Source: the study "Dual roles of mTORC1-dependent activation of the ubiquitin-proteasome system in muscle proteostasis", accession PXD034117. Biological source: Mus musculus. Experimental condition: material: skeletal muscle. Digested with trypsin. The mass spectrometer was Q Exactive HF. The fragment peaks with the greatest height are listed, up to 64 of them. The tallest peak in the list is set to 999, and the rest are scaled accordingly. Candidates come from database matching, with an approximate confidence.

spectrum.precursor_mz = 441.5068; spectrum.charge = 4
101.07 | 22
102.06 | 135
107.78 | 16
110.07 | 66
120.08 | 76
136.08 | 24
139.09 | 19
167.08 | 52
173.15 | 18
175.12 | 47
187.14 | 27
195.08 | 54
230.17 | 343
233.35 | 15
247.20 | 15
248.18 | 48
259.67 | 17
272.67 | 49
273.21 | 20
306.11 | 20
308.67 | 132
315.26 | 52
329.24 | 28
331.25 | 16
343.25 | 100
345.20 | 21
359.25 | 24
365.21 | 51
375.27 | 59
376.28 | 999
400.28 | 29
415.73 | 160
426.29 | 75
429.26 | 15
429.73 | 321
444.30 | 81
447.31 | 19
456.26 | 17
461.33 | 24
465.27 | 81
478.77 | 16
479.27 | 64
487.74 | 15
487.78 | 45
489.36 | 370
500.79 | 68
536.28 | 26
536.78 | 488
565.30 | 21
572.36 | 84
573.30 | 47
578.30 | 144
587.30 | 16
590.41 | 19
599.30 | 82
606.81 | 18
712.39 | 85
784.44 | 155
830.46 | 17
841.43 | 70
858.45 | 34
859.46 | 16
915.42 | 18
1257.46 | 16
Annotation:
m/z 376.28: y1+
m/z 536.78: b7++
m/z 489.36: y2+
m/z 230.17: tag ion
m/z 429.73: b5++
m/z 578.30: b8-H2O++
m/z 102.06: imm(E)
m/z 308.67: b3++
m/z 712.39: b4-NH3+
m/z 599.30: b3-NH3+
m/z 841.43: b5-NH3+
m/z 479.27: b6++
m/z 365.21: b4++
m/z 858.45: b5+
m/z 359.25: y1-NH3+
m/z 345.20: b1+
m/z 590.41: y3+
m/z 830.46: a5+
m/z 587.30: b8++
Interpretation: (tmt)-DRDLEVDTTLK(tmt) (confident)
Theoretical neutral mass: 1761.9878 Da | Explained intensity: 64% | Bond coverage: 9 of 10 | Neutral mass: 1761.998 Da | Order taken from the database: R2-D3